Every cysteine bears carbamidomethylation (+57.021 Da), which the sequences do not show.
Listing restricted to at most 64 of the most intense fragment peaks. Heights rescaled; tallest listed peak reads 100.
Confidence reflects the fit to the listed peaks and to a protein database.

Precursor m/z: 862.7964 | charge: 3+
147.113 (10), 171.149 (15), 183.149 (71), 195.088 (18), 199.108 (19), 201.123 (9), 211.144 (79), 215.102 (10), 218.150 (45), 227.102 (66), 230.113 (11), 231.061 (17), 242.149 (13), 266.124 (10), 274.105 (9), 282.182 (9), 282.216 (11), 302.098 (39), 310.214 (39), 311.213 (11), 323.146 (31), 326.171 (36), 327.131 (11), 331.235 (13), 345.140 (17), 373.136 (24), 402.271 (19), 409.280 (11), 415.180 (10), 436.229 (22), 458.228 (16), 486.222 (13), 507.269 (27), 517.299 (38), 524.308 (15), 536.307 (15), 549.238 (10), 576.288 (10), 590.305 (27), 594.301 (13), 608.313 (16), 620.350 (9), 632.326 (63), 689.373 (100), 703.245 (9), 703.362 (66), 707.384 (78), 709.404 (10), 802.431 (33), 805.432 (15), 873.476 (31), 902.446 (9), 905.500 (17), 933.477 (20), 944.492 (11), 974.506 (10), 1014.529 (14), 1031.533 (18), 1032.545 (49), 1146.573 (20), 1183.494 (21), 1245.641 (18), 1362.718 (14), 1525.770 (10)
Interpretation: GHQIATVPEVPLVVDSAAVAN(+0.98)DAIAK
Confidence: 0.99
Theoretical neutral mass: 2585.3701 Da | Explained intensity: 84% | Bond coverage: 20 of 25 | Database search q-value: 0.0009 | Species: Madurella mycetomatis | Neutral mass: 2585.367 Da
Peak assignments: b7-H2O 689.373 | internal-PL 211.144 | b7 707.384 | internal-PL-CO 183.149 | internal-PE 227.102 | y7 703.362 | y6 632.326 | b10 1032.545 | y2 218.150 | internal-AN(+0.98)D 302.098 | internal-VPL 310.214 | y5 517.299 | internal-VPE 326.171 | y8 802.431 | y9 873.476 | b3 323.146 | b6-H2O 590.305 | b5 507.269 | internal-AN(+0.98)DA 373.136 | b4 436.229 | y12 1146.573 | b9 933.477 | y4 402.271 | internal-PE-CO 199.108 | y11 1031.533 | y13 1245.641 | b2 195.088 | internal-DSAA 345.140 | internal-N(+0.98)D 231.061 | b6 608.313 | internal-PEVPL 536.307 | internal-PLVVD 524.308 | b10-H2O 1014.529 | internal-QI 242.149 | y3 331.235 | internal-SAA 230.113 | internal-VPLV 409.280 | y1 147.113 | internal-VD 215.102 | internal-HQ 266.124 | internal-N(+0.98)DAI 415.180 | internal-DSA 274.105 | y2-NH3 201.123

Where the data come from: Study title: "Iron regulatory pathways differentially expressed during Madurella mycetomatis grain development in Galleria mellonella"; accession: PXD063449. The analysed material came from Madurella mycetomatis. Recorded for this sample: strain: MM55; material: mycelia; treatment: iron limitation; time: 7 days; medium: iron-deplete yeast nitrogen base with glucose and glutamine, pH 6.5; extract: SDS lysate, FASP tryptic digest. The sample was digested using trypsin. Note that the data were acquired on Q Exactive with HCD fragmentation.